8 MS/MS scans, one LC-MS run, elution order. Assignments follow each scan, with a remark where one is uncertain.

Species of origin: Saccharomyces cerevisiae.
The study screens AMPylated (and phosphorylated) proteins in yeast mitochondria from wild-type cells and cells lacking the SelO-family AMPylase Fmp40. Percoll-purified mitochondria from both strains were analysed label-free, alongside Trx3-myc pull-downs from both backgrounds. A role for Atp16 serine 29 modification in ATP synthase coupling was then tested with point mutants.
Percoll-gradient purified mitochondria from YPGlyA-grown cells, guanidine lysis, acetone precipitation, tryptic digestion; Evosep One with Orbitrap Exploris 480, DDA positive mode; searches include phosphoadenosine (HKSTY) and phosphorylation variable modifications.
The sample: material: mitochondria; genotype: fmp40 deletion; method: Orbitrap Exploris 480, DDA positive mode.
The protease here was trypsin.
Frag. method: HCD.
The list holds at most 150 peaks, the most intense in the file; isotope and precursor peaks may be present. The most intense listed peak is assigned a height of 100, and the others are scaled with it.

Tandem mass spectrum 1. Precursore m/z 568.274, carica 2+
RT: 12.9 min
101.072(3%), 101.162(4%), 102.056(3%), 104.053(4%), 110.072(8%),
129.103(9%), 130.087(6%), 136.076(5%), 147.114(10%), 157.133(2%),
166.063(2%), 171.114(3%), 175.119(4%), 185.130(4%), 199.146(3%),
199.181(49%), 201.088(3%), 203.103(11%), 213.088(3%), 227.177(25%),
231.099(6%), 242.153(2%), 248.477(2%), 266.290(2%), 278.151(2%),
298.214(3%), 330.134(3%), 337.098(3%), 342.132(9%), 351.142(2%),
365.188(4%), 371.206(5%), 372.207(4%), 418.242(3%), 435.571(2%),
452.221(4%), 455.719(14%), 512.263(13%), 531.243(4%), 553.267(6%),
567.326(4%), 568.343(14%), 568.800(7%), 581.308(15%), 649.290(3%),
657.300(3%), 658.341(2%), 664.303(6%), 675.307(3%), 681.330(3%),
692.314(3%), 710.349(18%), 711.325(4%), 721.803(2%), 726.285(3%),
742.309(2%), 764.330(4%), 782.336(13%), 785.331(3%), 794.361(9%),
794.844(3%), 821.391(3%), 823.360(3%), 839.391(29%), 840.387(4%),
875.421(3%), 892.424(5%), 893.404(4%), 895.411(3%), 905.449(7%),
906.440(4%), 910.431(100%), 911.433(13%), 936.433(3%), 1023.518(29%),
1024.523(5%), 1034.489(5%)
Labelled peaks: 147.114 y_1, 365.188 y_3, 452.221 y_4, 553.267 y_5, 681.330 y_6, 905.449 y_8, 1034.489 y_9, 231.099 b_2, 342.132 b_3, 129.103 y_1-H2O, 130.087 y_1-NH3, 664.303 y_6-NH3, 213.088 b_2-H2O, 203.103 a_2, 101.072 imm. Q, 102.056 imm. E, 104.053 imm. M
Rank 1: TEE[-18.0106]LQTSSMK
Estimated probability: 85%
Next best: something unlisted - 15%
PTMs: dehydration on E3

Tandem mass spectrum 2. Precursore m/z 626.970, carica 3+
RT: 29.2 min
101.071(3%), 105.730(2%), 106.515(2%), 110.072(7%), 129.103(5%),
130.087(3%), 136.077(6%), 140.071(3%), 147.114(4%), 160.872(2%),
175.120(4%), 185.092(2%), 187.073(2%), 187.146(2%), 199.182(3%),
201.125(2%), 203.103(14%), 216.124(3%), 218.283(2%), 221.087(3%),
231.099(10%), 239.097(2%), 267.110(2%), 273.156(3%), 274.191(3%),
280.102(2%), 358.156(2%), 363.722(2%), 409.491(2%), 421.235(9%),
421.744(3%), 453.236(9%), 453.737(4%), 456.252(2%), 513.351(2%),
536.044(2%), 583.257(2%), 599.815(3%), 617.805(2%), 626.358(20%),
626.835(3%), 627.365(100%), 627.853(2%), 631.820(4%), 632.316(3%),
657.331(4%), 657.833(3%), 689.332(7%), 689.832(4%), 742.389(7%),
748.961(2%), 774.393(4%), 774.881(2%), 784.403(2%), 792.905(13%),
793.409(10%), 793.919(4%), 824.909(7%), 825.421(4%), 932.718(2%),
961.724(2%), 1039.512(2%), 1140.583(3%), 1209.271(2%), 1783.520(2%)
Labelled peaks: 175.120 y_1, 453.236 y_7++, 631.820 y_10++, 689.332 y_11++, 774.393 y_13++, 824.909 y_14++, 231.099 b_2, 599.815 y_10-CH4SO++, 657.331 y_11-CH4SO++, 742.389 y_13-CH4SO++, 792.905 y_14-CH4SO++, 203.103 a_2, 101.071 imm. Q, 453.737 y_7++ isotope, 632.316 y_10++ isotope, 657.833 y_11-CH4SO++ isotope, 689.832 y_11++ isotope, 793.409 y_14-CH4SO++ isotope
Rank 1: TETGIDLEN[+0.9840]DRM[+15.9949]AIQR
Estimated probability: 90%
PTMs: deamidation on N9 and oxidation on M12

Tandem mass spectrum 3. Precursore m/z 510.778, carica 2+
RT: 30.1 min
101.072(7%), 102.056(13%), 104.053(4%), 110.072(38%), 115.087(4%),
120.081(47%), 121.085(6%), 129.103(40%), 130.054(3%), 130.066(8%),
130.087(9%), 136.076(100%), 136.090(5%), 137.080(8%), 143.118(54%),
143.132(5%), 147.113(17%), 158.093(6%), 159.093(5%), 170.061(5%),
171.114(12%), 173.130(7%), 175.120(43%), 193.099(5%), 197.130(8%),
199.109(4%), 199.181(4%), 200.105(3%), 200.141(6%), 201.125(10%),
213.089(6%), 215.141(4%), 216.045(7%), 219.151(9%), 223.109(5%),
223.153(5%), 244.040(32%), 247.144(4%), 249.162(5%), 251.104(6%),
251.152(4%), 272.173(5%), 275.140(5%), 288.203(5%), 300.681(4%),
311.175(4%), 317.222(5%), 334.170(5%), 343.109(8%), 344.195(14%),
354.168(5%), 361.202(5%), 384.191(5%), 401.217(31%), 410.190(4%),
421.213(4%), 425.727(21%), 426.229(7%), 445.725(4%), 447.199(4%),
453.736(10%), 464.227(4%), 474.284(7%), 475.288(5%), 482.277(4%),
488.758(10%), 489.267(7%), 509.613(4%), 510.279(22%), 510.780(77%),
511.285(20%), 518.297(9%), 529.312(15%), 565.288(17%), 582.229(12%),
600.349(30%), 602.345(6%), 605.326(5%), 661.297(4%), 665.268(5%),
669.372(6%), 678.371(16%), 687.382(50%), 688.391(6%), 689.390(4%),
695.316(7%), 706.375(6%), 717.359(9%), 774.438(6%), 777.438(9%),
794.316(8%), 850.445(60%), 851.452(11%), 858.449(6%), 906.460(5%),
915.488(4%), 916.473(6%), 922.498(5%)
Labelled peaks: 175.120 y_1, 401.217 y_3, 529.312 y_4, 600.349 y_5, 300.681 y_5++, 687.382 y_6, 344.195 y_6++, 850.445 y_7, 425.727 y_7++, 171.114 b_2, 421.213 b_4, 158.093 y_1-NH3, 384.191 y_3-NH3, 669.372 y_6-H2O, 143.118 a_2, 510.780 prec++, 200.141 int. AK, 223.109 int. YS-CO, 251.104 int. YS, 102.056 imm. E, 136.076 imm. Y, 137.080 imm. Y isotope, 426.229 y_7++ isotope, 511.285 prec++ isotope, 688.391 y_6 isotope, 689.390 y_6 2nd isotope, 851.452 y_7 isotope
Rank 1: GIYSAKPER
Estimated probability: 99%
PTMs: none

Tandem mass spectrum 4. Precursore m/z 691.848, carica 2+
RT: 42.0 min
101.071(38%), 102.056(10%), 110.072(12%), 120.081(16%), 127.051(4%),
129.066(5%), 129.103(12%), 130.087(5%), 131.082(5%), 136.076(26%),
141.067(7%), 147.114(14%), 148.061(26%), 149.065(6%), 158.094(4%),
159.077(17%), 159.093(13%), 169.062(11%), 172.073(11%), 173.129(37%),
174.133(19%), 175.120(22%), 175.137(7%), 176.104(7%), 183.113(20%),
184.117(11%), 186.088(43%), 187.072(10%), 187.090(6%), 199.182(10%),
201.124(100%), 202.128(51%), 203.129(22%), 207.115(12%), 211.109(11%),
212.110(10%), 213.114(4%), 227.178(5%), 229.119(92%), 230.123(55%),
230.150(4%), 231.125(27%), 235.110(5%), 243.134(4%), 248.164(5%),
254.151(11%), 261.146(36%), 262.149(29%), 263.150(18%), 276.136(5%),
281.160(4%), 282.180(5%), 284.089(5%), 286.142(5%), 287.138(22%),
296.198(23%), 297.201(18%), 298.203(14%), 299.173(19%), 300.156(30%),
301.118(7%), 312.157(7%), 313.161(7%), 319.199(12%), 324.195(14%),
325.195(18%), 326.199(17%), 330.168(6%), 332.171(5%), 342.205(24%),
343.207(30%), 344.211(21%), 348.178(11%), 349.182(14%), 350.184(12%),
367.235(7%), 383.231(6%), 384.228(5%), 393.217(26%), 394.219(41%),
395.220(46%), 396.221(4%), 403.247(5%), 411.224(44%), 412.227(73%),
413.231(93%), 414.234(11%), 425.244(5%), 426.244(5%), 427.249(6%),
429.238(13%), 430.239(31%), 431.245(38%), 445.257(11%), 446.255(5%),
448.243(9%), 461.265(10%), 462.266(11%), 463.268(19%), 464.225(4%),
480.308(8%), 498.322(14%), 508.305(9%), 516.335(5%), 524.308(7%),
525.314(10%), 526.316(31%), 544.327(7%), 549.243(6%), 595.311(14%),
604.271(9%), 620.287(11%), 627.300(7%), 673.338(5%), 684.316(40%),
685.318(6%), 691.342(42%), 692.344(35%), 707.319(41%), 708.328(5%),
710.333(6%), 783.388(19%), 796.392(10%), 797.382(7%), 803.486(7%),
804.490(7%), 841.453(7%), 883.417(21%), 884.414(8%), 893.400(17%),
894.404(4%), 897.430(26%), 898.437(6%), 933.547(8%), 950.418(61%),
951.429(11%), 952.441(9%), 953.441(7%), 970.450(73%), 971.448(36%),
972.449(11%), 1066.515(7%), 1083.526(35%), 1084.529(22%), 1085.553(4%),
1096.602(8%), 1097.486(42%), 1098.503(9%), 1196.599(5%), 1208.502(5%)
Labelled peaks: 147.114 y_1, 248.164 y_2, 319.199 y_3, 448.243 y_4, 595.311 y_5, 796.392 y_7, 883.417 y_8, 970.450 y_9, 1083.526 y_10, 187.072 b_2, 300.156 b_3, 129.103 y_1-H2O, 130.087 y_1-NH3, 230.150 y_2-H2O, 430.239 y_4-H2O, 1066.515 y_10-NH3, 169.062 b_2-H2O, 159.077 a_2, 102.056 imm. E, 120.081 imm. F, 884.414 y_8 isotope, 971.448 y_9 isotope, 972.449 y_9 2nd isotope, 1084.529 y_10 isotope
Rank 1: AN[+0.9840]LLSSSNFEATK
Estimated probability: 65%
Next best: ANLLSSSNFEATK isolated at M+1 - 15%; something unlisted - 20%

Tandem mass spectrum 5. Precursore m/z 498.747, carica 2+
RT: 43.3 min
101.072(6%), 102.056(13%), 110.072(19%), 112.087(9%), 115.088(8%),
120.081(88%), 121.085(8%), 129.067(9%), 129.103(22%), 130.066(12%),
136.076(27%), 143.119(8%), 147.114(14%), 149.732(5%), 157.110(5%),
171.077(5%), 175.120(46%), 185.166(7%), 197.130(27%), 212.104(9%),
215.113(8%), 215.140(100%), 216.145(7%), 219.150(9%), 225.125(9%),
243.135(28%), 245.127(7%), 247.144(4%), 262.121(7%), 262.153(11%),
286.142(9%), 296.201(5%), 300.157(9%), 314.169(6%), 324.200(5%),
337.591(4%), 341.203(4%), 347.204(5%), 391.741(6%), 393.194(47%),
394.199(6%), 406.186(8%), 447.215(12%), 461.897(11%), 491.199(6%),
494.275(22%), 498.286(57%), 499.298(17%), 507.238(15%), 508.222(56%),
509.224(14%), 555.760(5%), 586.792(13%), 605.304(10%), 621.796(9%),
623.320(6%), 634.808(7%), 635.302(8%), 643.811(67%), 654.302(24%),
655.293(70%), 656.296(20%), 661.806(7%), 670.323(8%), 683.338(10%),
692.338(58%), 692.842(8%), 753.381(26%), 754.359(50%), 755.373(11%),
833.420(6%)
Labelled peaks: 175.120 y_1, 262.153 y_2, 393.194 y_3, 508.222 y_4, 655.293 y_5, 754.359 y_6, 243.135 b_2, 157.110 y_1-H2O, 245.127 y_2-NH3, 491.199 y_4-NH3, 225.125 b_2-H2O, 102.056 a_1, 215.140 a_2, 219.150 int. VF-CO, 247.144 int. VF, 112.087 imm. R-NH3, 120.081 imm. F, 121.085 imm. F isotope, 216.145 a_2 isotope, 394.199 y_3 isotope, 509.224 y_4 isotope, 656.296 y_5 isotope
Rank 1: EIVFN[+0.9840]MSR
Estimated probability: 99%
PTMs: deamidation on N5

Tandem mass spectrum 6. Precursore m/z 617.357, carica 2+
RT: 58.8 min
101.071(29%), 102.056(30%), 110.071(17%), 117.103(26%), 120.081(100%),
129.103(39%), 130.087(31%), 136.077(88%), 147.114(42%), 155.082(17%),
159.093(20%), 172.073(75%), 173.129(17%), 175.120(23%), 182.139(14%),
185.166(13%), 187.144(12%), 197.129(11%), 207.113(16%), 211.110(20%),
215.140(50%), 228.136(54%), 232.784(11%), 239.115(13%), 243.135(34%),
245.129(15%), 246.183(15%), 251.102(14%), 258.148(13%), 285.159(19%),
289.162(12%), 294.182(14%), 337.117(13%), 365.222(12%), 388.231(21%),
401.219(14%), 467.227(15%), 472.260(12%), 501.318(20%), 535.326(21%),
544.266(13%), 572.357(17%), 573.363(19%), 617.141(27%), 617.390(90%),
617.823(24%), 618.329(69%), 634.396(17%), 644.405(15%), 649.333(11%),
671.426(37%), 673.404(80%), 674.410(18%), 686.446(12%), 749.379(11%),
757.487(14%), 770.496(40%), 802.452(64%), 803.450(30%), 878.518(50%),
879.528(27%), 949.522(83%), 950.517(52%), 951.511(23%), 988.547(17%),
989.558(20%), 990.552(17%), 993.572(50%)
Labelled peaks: 147.114 y_1, 294.182 y_2, 365.222 y_3, 535.326 y_5, 634.396 y_6, 878.518 y_8, 228.136 b_2, 129.103 y_1-H2O, 130.087 y_1-NH3, 989.558 y_9-NH3, 211.110 b_2-NH3, 401.219 int. PFVG, 472.260 int. QPFV, 101.071 imm. Q, 120.081 imm. F, 879.528 y_8 isotope
Rank 1: VQQPFVGLAFK
Estimated probability: 99%
PTMs: none

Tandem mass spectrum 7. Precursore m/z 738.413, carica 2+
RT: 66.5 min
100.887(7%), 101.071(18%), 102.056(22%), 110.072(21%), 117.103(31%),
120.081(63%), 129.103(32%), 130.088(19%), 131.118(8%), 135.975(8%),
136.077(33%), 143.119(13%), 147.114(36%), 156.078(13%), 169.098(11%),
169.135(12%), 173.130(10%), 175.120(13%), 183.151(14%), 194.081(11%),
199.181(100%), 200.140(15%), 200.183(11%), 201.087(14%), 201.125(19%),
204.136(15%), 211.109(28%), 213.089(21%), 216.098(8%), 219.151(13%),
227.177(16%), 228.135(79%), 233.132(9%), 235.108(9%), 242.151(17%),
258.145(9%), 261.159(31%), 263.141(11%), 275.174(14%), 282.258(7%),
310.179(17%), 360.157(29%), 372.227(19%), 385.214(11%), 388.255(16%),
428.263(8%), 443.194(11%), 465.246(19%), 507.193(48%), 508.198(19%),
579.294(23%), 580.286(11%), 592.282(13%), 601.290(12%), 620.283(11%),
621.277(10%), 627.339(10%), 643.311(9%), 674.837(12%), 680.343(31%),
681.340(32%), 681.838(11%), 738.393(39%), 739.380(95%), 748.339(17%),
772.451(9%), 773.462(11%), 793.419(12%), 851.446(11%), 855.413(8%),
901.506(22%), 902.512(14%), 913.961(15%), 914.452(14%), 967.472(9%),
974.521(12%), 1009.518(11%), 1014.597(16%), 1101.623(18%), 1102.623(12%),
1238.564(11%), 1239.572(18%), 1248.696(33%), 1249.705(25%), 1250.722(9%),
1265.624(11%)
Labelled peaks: 147.114 y_1, 275.174 y_2, 388.255 y_3, 772.451 y_7, 901.506 y_8, 1014.597 y_9, 1101.623 y_10, 1248.696 y_11, 228.135 b_2, 129.103 y_1-H2O, 130.088 y_1-NH3, 258.145 y_2-NH3, 211.109 b_2-NH3, 200.140 a_2, 385.214 int. LEAA, 101.071 imm. Q, 102.056 imm. E, 120.081 imm. F, 902.512 y_8 isotope, 1102.623 y_10 isotope, 1249.705 y_11 isotope
Rank 1: VQFSLEAAEILQK
Estimated probability: 99%
PTMs: none

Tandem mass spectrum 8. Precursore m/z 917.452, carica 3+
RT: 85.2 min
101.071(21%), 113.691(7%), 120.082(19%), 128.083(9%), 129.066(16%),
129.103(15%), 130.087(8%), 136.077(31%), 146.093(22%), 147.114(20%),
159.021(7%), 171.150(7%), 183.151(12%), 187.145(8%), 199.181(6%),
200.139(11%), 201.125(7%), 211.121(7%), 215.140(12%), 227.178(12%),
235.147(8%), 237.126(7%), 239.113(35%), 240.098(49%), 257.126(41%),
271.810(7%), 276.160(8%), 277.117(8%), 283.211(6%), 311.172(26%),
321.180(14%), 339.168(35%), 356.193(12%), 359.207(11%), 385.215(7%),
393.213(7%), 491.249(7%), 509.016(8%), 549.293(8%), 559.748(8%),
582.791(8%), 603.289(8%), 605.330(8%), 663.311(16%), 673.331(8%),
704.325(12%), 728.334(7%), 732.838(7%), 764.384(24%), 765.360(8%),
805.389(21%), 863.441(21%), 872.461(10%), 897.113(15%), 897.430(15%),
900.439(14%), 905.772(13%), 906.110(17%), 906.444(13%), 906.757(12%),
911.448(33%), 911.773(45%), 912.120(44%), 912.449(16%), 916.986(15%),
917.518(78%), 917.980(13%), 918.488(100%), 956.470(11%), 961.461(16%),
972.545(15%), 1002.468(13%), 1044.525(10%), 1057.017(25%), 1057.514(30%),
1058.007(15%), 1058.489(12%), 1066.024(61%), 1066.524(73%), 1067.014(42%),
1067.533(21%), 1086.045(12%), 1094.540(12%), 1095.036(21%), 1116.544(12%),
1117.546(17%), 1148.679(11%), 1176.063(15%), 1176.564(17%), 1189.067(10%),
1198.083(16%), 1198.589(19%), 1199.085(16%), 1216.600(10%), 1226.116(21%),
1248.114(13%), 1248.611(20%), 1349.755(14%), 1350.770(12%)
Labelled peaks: 147.114 y_1, 321.180 y_3, 549.293 y_5, 764.384 y_7, 863.441 y_8, 1066.024 y_19++, 1116.544 y_20++, 1198.083 y_21++, 257.126 b_2, 356.193 b_3, 129.103 y_1-H2O, 130.087 y_1-NH3, 1057.017 y_19-H2O++, 1189.067 y_21-H2O++, 239.113 b_2-H2O, 240.098 b_2-NH3, 339.168 b_3-NH3, 603.289 b_5-NH3, 101.071 a_1, 911.448 prec-H2O+++, 187.145 int. LT-CO, 201.125 int. SL, 215.140 int. LT, 120.082 imm. F, 136.077 imm. Y, 1057.514 y_19-H2O++ isotope, 1058.007 y_19-H2O++ 2nd isotope, 1066.524 y_19++ isotope, 1198.589 y_21++ isotope, 1199.085 y_21++ 2nd isotope
Rank 1: QQVYTPLTQIDFSQSLVSQLDSSK with a potassium ion in place of a proton (+37.956 Da); the site is not settled
Estimated probability: 40%
Next best: something unlisted - 60%